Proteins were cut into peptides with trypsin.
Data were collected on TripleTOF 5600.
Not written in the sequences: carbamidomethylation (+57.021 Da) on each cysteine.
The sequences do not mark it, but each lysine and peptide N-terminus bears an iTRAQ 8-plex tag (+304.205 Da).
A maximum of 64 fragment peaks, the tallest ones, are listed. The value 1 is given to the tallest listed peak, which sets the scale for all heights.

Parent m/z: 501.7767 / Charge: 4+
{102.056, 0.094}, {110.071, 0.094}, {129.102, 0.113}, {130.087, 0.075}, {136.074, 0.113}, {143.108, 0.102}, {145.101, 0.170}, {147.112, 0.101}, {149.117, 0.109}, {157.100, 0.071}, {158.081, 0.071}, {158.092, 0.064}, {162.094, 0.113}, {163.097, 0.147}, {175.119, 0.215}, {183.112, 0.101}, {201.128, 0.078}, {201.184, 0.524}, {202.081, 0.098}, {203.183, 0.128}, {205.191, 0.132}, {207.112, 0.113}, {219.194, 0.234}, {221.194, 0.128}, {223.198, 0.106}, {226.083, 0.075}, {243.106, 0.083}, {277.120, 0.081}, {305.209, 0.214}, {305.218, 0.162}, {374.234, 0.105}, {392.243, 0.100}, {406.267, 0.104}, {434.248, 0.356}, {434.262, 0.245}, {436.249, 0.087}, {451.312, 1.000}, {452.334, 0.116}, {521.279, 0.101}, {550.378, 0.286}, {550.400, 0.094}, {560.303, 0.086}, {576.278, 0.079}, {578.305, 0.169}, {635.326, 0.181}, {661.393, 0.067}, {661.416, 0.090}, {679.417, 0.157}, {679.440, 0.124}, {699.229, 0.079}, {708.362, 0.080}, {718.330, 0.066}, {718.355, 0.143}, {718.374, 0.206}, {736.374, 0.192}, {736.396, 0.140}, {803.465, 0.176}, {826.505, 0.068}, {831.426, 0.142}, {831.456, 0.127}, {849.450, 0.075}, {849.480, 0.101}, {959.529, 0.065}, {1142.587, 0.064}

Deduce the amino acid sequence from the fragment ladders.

The precursor at m/z 501.7767 with charge 4+ has a neutral mass of 2003.078 Da.

y fragments, read from the C-terminus, starting with one water and one proton (19.018):
y1 451.312: +432.294 = K(+304.21)
y2 550.378: +99.066 = V
y3 679.440: +129.062 = E
y4 826.505: +147.065 = F
MH+ - last y ion: 1177.58 = residues left unassigned

The b ions, taken from the N-terminus, build up from a proton (1.007):
b1 434.262: +433.255 = E with the terminal +304.21
b2 521.279: +87.017 = S
b3 578.305: +57.026 = G
b4 635.326: +57.021 = G
b5 736.374: +101.048 = T
b6 849.450: +113.076 = L/I

Across the two ladders, b 849.450 to the complement of y 826.505: 329.14 = residues left unassigned

These steps get as far as ESGGTL[329.14 Da]FEVK, leaving the gaps open. L is written for L/I.

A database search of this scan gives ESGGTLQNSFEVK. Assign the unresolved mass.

The gap of 329.14 is QNS, calculated 329.134.
The peptide's calculated mass is 2003.078 Da.

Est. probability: 0.99
Fragment ions: y1 = 451.312; y2 = 550.378; y3 = 679.440; y4 = 826.505; b1 = 434.262; b2 = 521.279; b3 = 578.305; b4 = 635.326; b5 = 736.374; b6 = 849.450; y3-H2O = 661.416; b3-H2O = 560.303; b5-H2O = 718.374; b6-H2O = 831.456; a1 = 406.267; int SGG = 202.081; tag ion = 305.209